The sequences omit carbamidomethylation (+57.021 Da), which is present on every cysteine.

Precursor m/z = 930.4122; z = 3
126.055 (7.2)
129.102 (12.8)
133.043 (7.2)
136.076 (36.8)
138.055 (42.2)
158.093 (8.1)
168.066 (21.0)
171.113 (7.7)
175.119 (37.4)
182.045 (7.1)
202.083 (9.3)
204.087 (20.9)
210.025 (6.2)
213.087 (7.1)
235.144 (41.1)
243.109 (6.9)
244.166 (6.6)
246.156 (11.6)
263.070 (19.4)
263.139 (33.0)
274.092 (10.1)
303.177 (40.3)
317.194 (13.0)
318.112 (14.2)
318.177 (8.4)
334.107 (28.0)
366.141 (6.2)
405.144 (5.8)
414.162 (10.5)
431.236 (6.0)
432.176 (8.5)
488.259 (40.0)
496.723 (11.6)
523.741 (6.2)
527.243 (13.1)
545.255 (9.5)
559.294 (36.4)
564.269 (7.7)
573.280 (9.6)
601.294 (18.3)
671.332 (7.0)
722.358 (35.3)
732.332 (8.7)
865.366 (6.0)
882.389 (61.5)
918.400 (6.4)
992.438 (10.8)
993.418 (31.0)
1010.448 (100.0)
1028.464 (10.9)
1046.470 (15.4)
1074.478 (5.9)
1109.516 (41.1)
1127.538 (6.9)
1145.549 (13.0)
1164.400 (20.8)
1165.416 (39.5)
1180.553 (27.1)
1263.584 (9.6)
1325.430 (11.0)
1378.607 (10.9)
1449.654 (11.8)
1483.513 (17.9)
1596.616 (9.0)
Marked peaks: {"1010.448": "y9", "882.389": "y8", "1109.516": "y10", "488.259": "y5", "175.119": "y1", "136.076": "Imm-Y", "559.294": "y6", "722.358": "y7", "993.418": "y9-NH3", "334.107": "int(ADM[+15.9949])", "1180.553": "y11", "263.070": "int(DM[+15.9949])", "1046.470": "b10", "318.112": "int(MAD)", "527.243": "b5-H2O", "317.194": "y3", "1145.549": "b11", "1449.654": "y14-CH4SO", "246.156": "y2", "1028.464": "b10-H2O", "414.162": "b4-H2O", "1263.584": "y12-CH4SO", "573.280": "b11 2+", "545.255": "b5", "202.083": "int(SN)", "432.176": "b4", "158.093": "y1-NH3", "564.269": "b11-H2O 2+", "171.113": "int(AV)", "133.043": "Imm-C(cam)", "213.087": "b2-H2O", "243.109": "int(AGN)", "1127.538": "b11-H2O", "523.741": "b10 2+", "431.236": "y4", "865.366": "y8-NH3", "405.144": "int(ADM[+15.9949]A)"}
First choice: ETSNIKDGSNVMADM[+15.9949]AVQCYAGNAAR
Confidence: more likely than not
Next best: ETSNIKDGSNVM[+15.9949]ADMAVQCYAGNAAR [less likely]
The site of the modification is ambiguous.
From protein: Urocanate hydratase (hutU, Q73JG9)
Location: 552-577
Precursor neutral mass: 2788.215 Da

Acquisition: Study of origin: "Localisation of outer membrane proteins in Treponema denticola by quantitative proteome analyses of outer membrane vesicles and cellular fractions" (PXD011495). Sampled organism(s): Treponema denticola ATCC 35405. Experimental condition: strain: ATCC 35405. The proteins underwent trypsin digestion. Instrument for these spectra: Q Exactive.